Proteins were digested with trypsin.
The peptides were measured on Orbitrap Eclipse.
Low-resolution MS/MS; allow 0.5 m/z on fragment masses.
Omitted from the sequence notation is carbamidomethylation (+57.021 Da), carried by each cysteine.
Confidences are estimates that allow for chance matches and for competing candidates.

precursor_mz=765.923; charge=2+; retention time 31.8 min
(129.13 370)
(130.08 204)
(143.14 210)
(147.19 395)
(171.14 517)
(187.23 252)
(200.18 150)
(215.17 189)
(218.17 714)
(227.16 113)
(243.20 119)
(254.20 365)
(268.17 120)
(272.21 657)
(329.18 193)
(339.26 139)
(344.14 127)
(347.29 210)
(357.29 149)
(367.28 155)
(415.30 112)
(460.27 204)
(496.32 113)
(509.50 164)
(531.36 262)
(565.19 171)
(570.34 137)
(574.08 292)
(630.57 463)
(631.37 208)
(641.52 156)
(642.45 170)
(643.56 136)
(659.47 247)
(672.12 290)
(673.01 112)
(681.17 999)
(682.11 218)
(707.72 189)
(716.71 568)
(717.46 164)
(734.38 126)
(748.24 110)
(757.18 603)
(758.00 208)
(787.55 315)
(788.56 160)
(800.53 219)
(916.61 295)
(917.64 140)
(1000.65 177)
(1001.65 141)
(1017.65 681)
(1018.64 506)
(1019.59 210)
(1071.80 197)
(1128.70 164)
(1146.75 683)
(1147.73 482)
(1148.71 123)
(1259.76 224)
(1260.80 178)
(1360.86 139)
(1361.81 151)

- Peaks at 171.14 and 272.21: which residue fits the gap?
  Observed difference: 101.07. Matching residue: threonine (T). Residue mass: 101.05.

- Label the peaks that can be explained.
  147.19 [y1 +K], 218.17 [y2 +A], 347.29 [y3 +E], 460.27 [y4 +L], 531.36 [y5 +A], 659.47 [y6 +Q], 787.55 [y7 +K], 916.61 [y8 +E], 1017.65 [y9 +T], 509.50 [y9++], 1146.75 [y10 +E], 574.08 [y10++], 1259.76 [y11 +L], 630.57 [y11++], 1360.86 [y12 +T], 681.17 [y12++], 716.71 [y13++ +A], 171.14 [b2 +VA], 272.21 [b3 +T], 1000.65 [b9], 129.13 [y1-H2O], 200.18 [y2-H2O], 329.18 [y3-H2O], 641.52 [y6-H2O], 642.45 [y6-NH3], 1128.70 [y10-H2O], 672.12 [y12-H2O++], 254.20 [b3-H2O], 367.28 [b4-H2O], 496.32 [b5-H2O], 143.14 [a2], 357.29 [a4], 757.18 [p-H2O++], 788.56 [y7 M+1], 917.64 [y8 M+1], 1001.65 [b9 M+1], 1018.64 [y9 M+1], 1147.73 [y10 M+1], 1260.80 [y11 M+1]

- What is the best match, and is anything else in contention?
  VATLETEKQALEAK
Estimated confidence: confident

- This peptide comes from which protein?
  Uncharacterized protein (TGME49_244470, S8GFE9), residues 1282 to 1295.

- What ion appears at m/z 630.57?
  m/z 630.57 is labelled y11++, which refers to the last 11 residues (LETEKQALEAK), charge 2+.